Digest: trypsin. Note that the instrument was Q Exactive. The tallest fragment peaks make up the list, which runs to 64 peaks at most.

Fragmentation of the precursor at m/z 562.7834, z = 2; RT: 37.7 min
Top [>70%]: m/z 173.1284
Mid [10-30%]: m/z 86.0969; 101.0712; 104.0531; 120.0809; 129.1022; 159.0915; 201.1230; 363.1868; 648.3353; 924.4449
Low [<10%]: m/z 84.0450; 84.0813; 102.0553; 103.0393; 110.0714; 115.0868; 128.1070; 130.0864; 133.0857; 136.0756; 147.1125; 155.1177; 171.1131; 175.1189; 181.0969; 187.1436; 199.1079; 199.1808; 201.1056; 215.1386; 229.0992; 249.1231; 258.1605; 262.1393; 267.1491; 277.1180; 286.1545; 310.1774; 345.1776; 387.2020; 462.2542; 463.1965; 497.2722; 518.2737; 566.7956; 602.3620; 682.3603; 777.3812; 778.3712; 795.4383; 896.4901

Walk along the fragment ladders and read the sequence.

The neutral mass of the precursor (m/z 562.7834, 2+) is 1123.552 Da.

Stepping through the y ions from the C-terminus, beginning from water plus a proton (19.018):
y1 147.1125: +128.0947 = K
y2 262.1393: +115.0268 = D
y3 363.1868: +101.0475 = T
y4 462.2542: +99.0674 = V
y5 648.3353: +186.0811 = W
y6 777.3812: +129.0459 = E
y7 924.4449: +147.0637 = F
From the last y ion to the intact peptide (MH+): 200.11 = a gap that fits L/I + S, or T + V (order open)

The steps fix [200.11 Da]FEWVTDK, where a mass stands for residues that they leave open.

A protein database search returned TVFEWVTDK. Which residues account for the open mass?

TV accounts for the 200.11 gap (calc. 200.116).
The whole peptide comes to 1123.555 Da, against 1123.552 measured.

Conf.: 99%
Fragment assignments:
147.1125 y1
262.1393 y2
363.1868 y3
462.2542 y4
648.3353 y5
777.3812 y6
924.4449 y7
201.1230 b2
129.1022 y1-H2O
130.0864 y1-NH3
345.1776 y3-H2O
173.1284 a2
249.1231 FE-CO internal
258.1605 WV-CO internal
277.1180 FE internal
286.1545 WV internal
387.2020 WVT internal
463.1965 FEW internal
84.0450 Imm-E-H2O
84.0813 Imm-K-NH3
102.0553 Imm-E
120.0809 Imm-F
159.0915 Imm-W